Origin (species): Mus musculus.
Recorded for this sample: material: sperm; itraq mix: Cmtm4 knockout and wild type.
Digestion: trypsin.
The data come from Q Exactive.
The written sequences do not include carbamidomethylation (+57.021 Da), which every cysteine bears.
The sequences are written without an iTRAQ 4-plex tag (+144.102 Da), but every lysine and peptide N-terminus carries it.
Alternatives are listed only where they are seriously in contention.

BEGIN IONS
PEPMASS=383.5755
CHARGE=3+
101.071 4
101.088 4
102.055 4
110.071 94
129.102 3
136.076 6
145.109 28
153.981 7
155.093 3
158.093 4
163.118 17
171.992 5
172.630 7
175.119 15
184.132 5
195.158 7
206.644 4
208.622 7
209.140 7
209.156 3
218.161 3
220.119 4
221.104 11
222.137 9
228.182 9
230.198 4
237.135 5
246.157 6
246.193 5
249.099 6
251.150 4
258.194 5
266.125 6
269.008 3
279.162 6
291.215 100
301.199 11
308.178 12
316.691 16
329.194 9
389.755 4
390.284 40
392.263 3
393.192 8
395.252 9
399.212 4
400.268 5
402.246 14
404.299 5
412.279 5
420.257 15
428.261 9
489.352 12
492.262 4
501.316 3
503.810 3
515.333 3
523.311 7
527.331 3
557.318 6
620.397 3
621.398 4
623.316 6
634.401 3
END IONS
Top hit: LHQHVVK [confident, 99%]
Mods: only the fixed ones
Monoisotopic mass: 1147.7069 Da
Matched intensity: 50%
Bonds covered: 6 of 6
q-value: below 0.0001
Protein match: Type 2 phosphatidylinositol 4,5-bisphosphate 4-phosphatase (Pip4p2, Q9CZX7)
Position in protein: 71-77
Taxon: Mus musculus
Precursor neutral mass: 1147.705 Da
Order not fixed by the main ion series: none
Marked peaks: 291.215: y(1), 390.284: y(2), 489.352: y(3), 258.194: b(1), 395.252: b(2), 523.311: b(3), 230.198: a(1), 209.140: int. HV-CO, 237.135: int. HV, 266.125: int. HQ, 101.071: immonium Q, 110.071: immonium H, 145.109: cleaved tag